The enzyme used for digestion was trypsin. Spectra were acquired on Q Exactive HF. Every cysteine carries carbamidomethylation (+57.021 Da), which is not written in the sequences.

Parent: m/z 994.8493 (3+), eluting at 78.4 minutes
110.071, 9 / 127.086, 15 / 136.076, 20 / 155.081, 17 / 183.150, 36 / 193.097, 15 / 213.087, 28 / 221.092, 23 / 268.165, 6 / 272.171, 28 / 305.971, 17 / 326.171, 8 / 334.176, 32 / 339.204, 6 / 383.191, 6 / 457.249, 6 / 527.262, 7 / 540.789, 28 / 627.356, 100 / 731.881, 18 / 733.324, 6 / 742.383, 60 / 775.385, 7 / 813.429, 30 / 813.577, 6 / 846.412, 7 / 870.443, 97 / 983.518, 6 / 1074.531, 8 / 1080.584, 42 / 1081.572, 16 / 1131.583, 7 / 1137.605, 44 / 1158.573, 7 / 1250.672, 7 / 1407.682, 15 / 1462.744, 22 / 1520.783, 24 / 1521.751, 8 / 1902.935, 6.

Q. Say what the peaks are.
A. 272.171 is y(2)+; 457.249 is y(4)+; 627.356 is y(6)+; 742.383 is y(7)+; 813.429 is y(8)+; 870.443 is y(9)+; 983.518 is y(10)+; 1080.584 is y(11)+; 540.789 is y(11)++; 1137.605 is y(12)+; 1250.672 is y(13)+; 1462.744 is y(15)+; 731.881 is y(15)++; 221.092 is b(2)+; 334.176 is b(3)+; 1131.583 is b(10)+; 1407.682 is b(12)+; 1520.783 is b(13)+; 1902.935 is b(17)+; 193.097 is a(2)+; 127.086 is int(GP-CO); 155.081 is int(GP); 213.087 is int(PD); 268.165 is int(LGP); 326.171 is int(LPD); 339.204 is int(PIGA); 383.191 is int(PDLG); 527.262 is int(HFEL); 110.071 is imm H; 136.076 is imm Y

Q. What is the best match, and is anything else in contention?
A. GYILEVYGVHFELPDLGPIGAN(+0.98)GLANPR [99%]

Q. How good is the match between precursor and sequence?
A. Referenced to the computed m/z of 994.8502, the error is -0.9 ppm.

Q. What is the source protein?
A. Homogentisate 1,2-dioxygenase (HGD, Q93099), residues 198 to 225.